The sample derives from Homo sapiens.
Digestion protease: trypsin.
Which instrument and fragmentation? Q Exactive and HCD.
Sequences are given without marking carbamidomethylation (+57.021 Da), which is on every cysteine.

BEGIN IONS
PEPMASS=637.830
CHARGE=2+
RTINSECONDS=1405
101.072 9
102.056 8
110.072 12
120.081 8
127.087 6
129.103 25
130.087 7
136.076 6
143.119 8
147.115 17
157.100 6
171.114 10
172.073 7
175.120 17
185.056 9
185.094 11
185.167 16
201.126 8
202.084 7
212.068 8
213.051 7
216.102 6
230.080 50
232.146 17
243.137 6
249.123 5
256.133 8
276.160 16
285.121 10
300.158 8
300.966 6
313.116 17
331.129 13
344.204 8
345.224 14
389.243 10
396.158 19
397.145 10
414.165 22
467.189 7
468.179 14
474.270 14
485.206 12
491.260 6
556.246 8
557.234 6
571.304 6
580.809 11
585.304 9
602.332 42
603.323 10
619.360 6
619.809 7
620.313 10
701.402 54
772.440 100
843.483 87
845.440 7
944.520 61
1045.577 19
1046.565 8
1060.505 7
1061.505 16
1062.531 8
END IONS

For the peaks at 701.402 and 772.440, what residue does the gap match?
The residue matching the gap of 71.038 is alanine (A), residue mass 71.037.

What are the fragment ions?
* 101.072 = imm. Q
* 102.056 = imm. E
* 143.119 = internal AV-CO
* 171.114 = internal AV
* 175.120 = y1
* 202.084 = a2
* 212.068 = b2-H2O
* 213.051 = b2-NH3
* 216.102 = internal NT
* 230.080 = b2
* 232.146 = y2
* 243.137 = internal EL
* 300.158 = internal ELG
* 313.116 = b3-H2O
* 331.129 = b3
* 345.224 = y3
* 414.165 = b4-H2O
* 474.270 = y4
* 485.206 = b5-H2O
* 556.246 = b6-H2O
* 571.304 = y11-H2O^2
* 585.304 = y5-NH3
* 602.332 = y5
* 701.402 = y6
* 772.440 = y7
* 843.483 = y8
* 944.520 = y9
* 1045.577 = y10

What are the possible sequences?
DNTTAAVQELGR
ID confidence: high, 99%
Not ruled out: none close

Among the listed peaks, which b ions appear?
b2 and b3.

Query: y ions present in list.
y1, y2, y3, y4, y5, y6, y7, y8, y9 and y10.

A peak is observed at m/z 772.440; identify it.
m/z 772.440 is assigned as y7, that is, the last 7 residues (AVQELGR), charge 1+.

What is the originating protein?
Early endosome antigen 1 (EEA1, Q15075), residues 1321 to 1332.